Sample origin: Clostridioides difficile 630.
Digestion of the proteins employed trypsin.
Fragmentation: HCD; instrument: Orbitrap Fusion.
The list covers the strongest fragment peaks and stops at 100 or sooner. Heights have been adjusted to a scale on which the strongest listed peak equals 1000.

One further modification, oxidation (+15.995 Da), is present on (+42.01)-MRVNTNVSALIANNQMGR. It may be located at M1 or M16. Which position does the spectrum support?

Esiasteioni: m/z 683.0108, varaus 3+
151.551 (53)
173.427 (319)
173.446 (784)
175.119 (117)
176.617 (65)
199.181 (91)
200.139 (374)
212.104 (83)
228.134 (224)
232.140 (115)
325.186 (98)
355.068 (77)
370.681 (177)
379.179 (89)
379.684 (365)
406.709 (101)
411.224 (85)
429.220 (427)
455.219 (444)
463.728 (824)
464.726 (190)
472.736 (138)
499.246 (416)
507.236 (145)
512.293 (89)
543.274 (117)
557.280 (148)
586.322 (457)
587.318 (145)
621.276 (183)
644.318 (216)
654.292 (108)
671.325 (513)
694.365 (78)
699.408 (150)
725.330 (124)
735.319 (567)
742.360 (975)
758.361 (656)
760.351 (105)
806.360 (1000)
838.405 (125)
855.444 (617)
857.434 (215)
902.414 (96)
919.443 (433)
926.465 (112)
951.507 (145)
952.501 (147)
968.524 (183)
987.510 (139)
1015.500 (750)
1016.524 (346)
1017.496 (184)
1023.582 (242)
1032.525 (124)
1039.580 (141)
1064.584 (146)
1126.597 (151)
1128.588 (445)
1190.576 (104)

The modification is on M16: (+42.01)-MRVNTNVSALIANNQM(+15.99)GR. The signal assigned to b6 at 758.361, y7 at 806.360 and b9 at 1015.500 is compatible with M16 and not with M1.

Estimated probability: 99%
Marked peaks:
mz,ion
175.119,y1
232.140,y2
370.681,b6-18^2+
379.179,y3
379.684,b6^2+
411.224,b3-18
463.728,b8-18^2+
472.736,b8^2+
499.246,b9-18^2+
507.236,y4
543.274,b4
557.280,y5-64
621.276,y5
644.318,b5
671.325,y6-64
735.319,y6
742.360,y7-64
758.361,b6
806.360,y7
855.444,y8-64
857.434,b7
902.414,y8-17
919.443,y8
926.465,b8-18
968.524,y9-64
987.510,a9
1015.500,b9
1032.525,y9
1126.597,y11-64
1128.588,b10